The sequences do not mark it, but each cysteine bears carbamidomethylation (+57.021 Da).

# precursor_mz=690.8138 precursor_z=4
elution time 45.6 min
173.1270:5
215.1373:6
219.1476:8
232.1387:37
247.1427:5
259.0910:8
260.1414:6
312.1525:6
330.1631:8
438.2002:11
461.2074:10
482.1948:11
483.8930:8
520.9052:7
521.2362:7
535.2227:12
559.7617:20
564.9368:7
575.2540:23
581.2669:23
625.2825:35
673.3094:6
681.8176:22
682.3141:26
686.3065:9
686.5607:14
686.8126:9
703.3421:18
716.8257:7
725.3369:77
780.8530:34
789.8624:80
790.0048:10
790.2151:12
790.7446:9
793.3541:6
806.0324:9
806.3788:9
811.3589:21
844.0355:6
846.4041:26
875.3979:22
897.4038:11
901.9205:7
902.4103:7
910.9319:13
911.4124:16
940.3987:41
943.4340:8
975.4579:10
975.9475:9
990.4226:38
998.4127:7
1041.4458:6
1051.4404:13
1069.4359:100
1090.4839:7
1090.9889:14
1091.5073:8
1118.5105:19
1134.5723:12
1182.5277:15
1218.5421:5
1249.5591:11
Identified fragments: 232.1387 [y2] | 259.0910 [int. EE] | 260.1414 [int. MK] | 312.1525 [int. VTE-H2O] | 330.1631 [int. VTE] | 438.2002 [y8²⁺] | 461.2074 [y4] | 482.1948 [b5] | 483.8930 [y13³⁺] | 535.2227 [b10²⁺] | 559.7617 [y10²⁺] | 575.2540 [y5] | 581.2669 [b6] | 625.2825 [y11²⁺] | 673.3094 [y12-NH3²⁺] | 681.8176 [y12²⁺] | 682.3141 [b7] | 686.3065 [p-H2O⁴⁺] | 686.5607 [p-NH3⁴⁺] | 686.8126 [p-NH3⁴⁺+i] | 703.3421 [y6] | 716.8257 [y13-NH3²⁺] | 725.3369 [y13²⁺] | 780.8530 [y14-H2O²⁺] | 789.8624 [y14²⁺] | 793.3541 [b8-H2O] | 806.0324 [y21³⁺] | 811.3589 [b8] | 846.4041 [y15²⁺] | 875.3979 [y8] | 901.9205 [y16-H2O²⁺] | 902.4103 [y16-NH3²⁺] | 910.9319 [y16²⁺] | 940.3987 [b9] | 943.4340 [b17²⁺] | 975.4579 [y17²⁺] | 990.4226 [y9] | 1041.4458 [a10] | 1051.4404 [b10-H2O] | 1069.4359 [b10] | 1090.4839 [y19²⁺] | 1090.9889 [y19²⁺+i] | 1118.5105 [y10] | 1182.5277 [b11] | 1249.5591 [y11]
Peptide call: ASGEHVTEEEIESLMKDGDKNNDGR 99%
Modified residues: none
Elemental formula: C110H178N34O47S
Cleavages seen: 18 of 24
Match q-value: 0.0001
Source protein: Troponin C, skeletal muscle (Tnnc2, P20801)
Position in protein: 122-146
Taxon: Mus musculus
Order not shown by the fragments: A1-E4, G18-D19, N22-D23, G24-R25

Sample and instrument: The sample was obtained from Mus musculus. Experimental condition: material: tibialis anterior muscle (pooled); extract: diGly (K-ε-GG) ubiquitin remnant peptide enrichment. The digest was prepared with trypsin. Spectra were acquired by HCD fragmentation; the instrument was Orbitrap Fusion Lumos.